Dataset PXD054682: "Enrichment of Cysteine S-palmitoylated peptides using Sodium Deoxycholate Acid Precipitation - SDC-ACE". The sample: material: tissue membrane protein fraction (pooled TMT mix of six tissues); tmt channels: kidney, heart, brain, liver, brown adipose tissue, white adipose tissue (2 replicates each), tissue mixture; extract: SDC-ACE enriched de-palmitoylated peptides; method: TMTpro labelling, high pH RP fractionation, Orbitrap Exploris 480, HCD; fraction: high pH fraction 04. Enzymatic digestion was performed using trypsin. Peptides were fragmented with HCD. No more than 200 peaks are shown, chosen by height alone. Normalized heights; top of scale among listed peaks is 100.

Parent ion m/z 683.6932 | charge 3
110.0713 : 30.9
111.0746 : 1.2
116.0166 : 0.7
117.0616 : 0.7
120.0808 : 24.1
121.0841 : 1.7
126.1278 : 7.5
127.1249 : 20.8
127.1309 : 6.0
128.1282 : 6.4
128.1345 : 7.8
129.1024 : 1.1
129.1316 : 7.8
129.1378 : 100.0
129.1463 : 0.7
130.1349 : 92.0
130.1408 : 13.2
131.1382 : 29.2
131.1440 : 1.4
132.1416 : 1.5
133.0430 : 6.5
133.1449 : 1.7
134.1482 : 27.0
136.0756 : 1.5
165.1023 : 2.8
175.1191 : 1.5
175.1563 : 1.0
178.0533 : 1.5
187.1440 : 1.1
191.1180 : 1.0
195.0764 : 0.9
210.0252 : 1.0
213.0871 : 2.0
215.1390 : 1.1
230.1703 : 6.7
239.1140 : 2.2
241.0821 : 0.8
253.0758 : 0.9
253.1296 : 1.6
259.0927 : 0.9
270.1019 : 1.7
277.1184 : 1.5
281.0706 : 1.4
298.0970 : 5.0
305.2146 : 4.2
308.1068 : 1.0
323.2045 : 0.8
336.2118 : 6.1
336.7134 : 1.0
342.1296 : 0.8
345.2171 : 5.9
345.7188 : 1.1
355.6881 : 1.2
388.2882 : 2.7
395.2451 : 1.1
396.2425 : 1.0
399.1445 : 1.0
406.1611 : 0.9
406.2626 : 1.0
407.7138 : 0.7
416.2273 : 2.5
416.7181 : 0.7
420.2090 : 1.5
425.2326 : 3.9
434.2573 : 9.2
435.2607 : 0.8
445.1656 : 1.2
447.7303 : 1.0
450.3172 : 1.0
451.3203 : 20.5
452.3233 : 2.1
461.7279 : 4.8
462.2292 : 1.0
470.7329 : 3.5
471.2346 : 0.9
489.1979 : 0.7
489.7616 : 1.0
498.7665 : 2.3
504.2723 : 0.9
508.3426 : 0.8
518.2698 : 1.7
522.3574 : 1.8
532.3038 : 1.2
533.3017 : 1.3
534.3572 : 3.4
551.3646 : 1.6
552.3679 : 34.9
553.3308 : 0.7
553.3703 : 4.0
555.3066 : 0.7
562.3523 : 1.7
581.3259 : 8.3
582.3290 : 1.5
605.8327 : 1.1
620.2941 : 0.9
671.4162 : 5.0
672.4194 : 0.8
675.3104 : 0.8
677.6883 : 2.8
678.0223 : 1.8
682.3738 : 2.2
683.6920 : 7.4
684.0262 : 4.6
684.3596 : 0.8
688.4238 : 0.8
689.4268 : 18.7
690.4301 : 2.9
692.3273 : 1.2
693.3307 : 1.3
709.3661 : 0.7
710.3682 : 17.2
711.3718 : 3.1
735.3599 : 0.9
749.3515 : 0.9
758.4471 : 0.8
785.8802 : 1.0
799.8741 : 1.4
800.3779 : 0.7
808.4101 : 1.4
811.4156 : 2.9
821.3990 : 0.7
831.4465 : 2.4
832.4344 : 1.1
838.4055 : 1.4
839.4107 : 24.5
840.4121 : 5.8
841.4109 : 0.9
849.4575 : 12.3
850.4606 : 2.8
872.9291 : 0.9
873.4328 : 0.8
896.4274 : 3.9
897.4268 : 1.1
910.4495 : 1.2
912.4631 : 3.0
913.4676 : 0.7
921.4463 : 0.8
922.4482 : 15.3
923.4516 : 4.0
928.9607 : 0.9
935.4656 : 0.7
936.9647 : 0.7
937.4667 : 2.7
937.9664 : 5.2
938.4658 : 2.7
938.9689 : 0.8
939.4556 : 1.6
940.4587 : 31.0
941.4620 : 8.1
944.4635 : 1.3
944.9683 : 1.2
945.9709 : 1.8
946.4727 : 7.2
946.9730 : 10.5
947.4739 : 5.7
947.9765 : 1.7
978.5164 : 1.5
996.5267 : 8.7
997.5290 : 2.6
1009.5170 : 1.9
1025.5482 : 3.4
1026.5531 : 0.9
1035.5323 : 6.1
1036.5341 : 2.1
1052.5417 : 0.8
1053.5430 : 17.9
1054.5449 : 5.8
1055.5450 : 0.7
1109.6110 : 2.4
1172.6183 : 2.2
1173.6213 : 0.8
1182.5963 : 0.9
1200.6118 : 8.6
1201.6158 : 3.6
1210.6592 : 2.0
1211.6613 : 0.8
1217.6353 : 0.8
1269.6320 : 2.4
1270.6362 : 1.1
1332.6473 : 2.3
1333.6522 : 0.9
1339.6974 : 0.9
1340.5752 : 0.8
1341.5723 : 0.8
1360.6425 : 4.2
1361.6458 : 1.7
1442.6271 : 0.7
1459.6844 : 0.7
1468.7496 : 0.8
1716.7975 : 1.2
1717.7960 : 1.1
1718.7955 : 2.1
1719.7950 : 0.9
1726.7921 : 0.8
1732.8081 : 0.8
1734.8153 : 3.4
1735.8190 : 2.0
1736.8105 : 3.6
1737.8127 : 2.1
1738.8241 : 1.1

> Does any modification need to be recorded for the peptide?
Reportable modification: yes; a TMTpro tag on the N-terminus, carbamidomethylation on C8 and a TMTpro tag on K11.

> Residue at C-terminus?
Lysine, symbol K.

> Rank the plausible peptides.
[+304.2071]-EFEETLFC[+57.0215]HTK[+304.2071]
Confidence in the match: 99%

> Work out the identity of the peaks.
110.0713: immonium H
111.0746: immonium H isotope
120.0808: immonium F
121.0841: immonium F isotope
126.1278: reporter
127.1249: reporter
127.1309: reporter
128.1282: reporter
128.1345: reporter
129.1316: reporter
129.1378: reporter
130.1349: reporter
130.1408: reporter
131.1382: reporter
131.1440: reporter
132.1416: reporter
133.0430: immonium C(cam)
133.1449: reporter
134.1482: reporter
187.1440: internal-TL-CO
215.1390: internal-TL
239.1140: internal-HT
241.0821: internal-EE-H2O
259.0927: internal-EE
270.1019: internal-C[+57.0215]H-CO
277.1184: internal-FE
298.0970: internal-C[+57.0215]H
305.2146: tag ion
308.1068: internal-FC[+57.0215]
336.2118: y3-H2O++
336.7134: y3-H2O++ isotope
345.2171: y3++
345.7188: y3++ isotope
399.1445: internal-C[+57.0215]HT
406.1611: internal-FEE
406.2626: a1+
416.2273: y4-H2O++
416.7181: y4-NH3++
425.2326: y4++
434.2573: b1+
435.2607: b1+ isotope
445.1656: internal-FC[+57.0215]H
451.3203: y1+
452.3233: y1+ isotope
489.7616: y5-H2O++
498.7665: y5++
534.3572: y2-H2O+
552.3679: y2+
553.3308: a2+
553.3703: y2+ isotope
555.3066: y6++
581.3259: b2+
582.3290: b2+ isotope
605.8327: y7++
671.4162: y3-H2O+
672.4194: y3-H2O+ isotope
677.6883: precursor-H2O+++
678.0223: precursor-H2O+++ isotope
683.6920: precursor+++
684.0262: precursor+++ isotope
684.3596: precursor+++ 2nd isotope
689.4268: y3+
690.4301: y3+ isotope
710.3682: b3+
711.3718: b3+ isotope
749.3515: b9++
799.8741: b10++
800.3779: b10++ isotope
808.4101: y10++
811.4156: a4+
821.3990: b4-H2O+
831.4465: y4-H2O+
832.4344: y4-NH3+
839.4107: b4+
840.4121: b4+ isotope
841.4109: b4+ 2nd isotope
849.4575: y4+
850.4606: y4+ isotope
912.4631: a5+
913.4676: a5+ isotope
922.4482: b5-H2O+
923.4516: b5-H2O+ isotope
940.4587: b5+
941.4620: b5+ isotope
978.5164: y5-H2O+
996.5267: y5+
997.5290: y5+ isotope
1025.5482: a6+
1026.5531: a6+ isotope
1035.5323: b6-H2O+
1036.5341: b6-H2O+ isotope
1053.5430: b6+
1054.5449: b6+ isotope
1055.5450: b6+ 2nd isotope
1109.6110: y6+
1172.6183: a7+
1173.6213: a7+ isotope
1182.5963: b7-H2O+
1200.6118: b7+
1201.6158: b7+ isotope
1210.6592: y7+
1211.6613: y7+ isotope
1332.6473: a8+
1333.6522: a8+ isotope
1339.6974: y8+
1360.6425: b8+
1361.6458: b8+ isotope
1468.7496: y9+

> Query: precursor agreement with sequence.
The calculated m/z equals 683.6917; accordingly, the error equals +2.1 ppm.

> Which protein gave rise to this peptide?
Protein ABHD15 (Abhd15, Q5F2F2, Mus musculus), residues 307 to 317.

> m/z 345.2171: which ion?
That's y3++ at m/z 345.2171, in other words the last 3 residues (HTK), charge 2+.